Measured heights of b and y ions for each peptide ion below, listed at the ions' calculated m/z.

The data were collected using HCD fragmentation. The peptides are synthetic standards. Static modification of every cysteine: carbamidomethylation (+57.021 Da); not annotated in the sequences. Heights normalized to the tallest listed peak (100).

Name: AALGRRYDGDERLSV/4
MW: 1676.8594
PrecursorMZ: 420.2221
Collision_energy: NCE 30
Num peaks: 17
118.086 10 y1
143.081 7 b2
205.118 7 y2
313.198 1 b6^2
452.243 16 b8^2
454.229 56 b12^3
474.303 3 y4
474.908 5 y12^3
480.754 1 b9^2
491.923 12 b13^3
512.602 67 y13^3
520.934 53 b14^3
536.281 100 y14^3
538.268 25 b10^2
602.789 4 b11^2
737.381 2 b13^2
775.394 8 y7

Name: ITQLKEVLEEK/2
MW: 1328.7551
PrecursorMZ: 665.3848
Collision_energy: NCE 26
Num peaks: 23
147.113 16 y1
215.139 14 b2
276.155 44 y2
343.198 24 b3
405.198 12 y3
456.282 16 b4
494.290 2 y8^2
518.282 13 y4
527.811 2 b9^2
558.319 54 y9^2
584.377 4 b5
608.843 100 y10^2
617.350 9 y5
713.419 10 b6
746.393 28 y6
812.488 13 b7
874.488 47 y7
925.572 14 b8
987.572 37 y8
1054.614 33 b9
1115.631 29 y9
1183.657 15 b10
1216.678 5 y10

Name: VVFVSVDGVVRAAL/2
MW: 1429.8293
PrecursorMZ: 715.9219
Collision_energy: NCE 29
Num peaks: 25
132.102 3 y1
199.144 62 b2
203.139 3 y2
346.213 77 b3
430.277 15 y4
445.281 13 b4
529.346 17 y5
532.313 8 b5
579.338 4 b11^2
614.856 3 b12^2
616.854 4 y12^2
628.414 5 y6
631.381 2 b6
685.436 40 y7
746.408 2 b7
800.462 57 y8
803.430 2 b8
899.531 28 y9
902.498 2 b9
986.563 100 y10
1085.631 31 y11
1157.668 3 b11
1228.705 2 b12
1232.700 36 y12
1331.768 2 y13

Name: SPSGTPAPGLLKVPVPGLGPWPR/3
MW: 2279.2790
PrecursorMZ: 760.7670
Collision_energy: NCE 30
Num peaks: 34
185.092 15 b2
272.124 5 b3
272.172 3 y2
329.146 5 b4
430.193 22 b5
440.245 30 y8^2
489.780 1 y9^2
538.306 4 y10^2
555.304 3 y4
587.840 4 y11^2
598.283 5 b7
603.348 11 b13^2
612.325 6 y5
651.888 4 y12^2
701.409 3 b15^2
725.409 2 y6
752.357 4 b9
782.431 5 y7
842.009 19 y16^2
865.441 8 b10
877.527 3 y17^2
879.484 59 y8
926.054 46 y18^2
976.578 4 y19^2
978.525 18 b11
1005.088 8 y20^2
1048.604 16 y21^2
1075.605 100 y10
1106.620 4 b12
1174.673 15 y11
1205.689 6 b13
1302.768 7 y12
1401.810 3 b15
1415.852 3 y13

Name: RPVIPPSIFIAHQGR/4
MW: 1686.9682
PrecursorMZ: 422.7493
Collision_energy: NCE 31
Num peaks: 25
175.119 7 y1
232.140 7 y2
249.133 7 y4^2
254.161 6 b2
282.187 2 b5^2
284.651 3 y5^2
341.193 3 y6^2
353.230 68 b3
360.199 11 y3
375.877 5 y10^3
408.228 11 y11^3
414.727 11 y7^2
466.314 100 b4
471.269 6 y8^2
497.258 21 y4
514.785 7 y9^2
563.312 20 y10^2
568.295 38 y5
611.838 10 y11^2
681.379 21 y6
747.451 3 b7
828.448 23 y7
941.532 5 y8
1028.564 7 y9
1125.616 2 y10

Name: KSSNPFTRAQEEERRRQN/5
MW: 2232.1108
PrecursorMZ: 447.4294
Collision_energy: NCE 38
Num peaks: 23
133.061 9 y1
216.134 9 b2
243.812 11 y5^3
261.119 3 y2
286.827 14 y6^3
287.164 8 y4^2
303.166 9 b3
329.841 5 y7^3
365.215 28 y5^2
416.211 5 b11^3
417.209 20 b4
429.736 30 y6^2
494.258 14 y7^2
495.262 8 b9^2
514.262 28 b5
524.937 45 y12^3
554.273 32 b14^3
573.322 11 y4
573.959 57 y13^3
606.310 100 y14^3
644.325 17 y15^3
658.327 16 y10^2
830.906 5 b14^2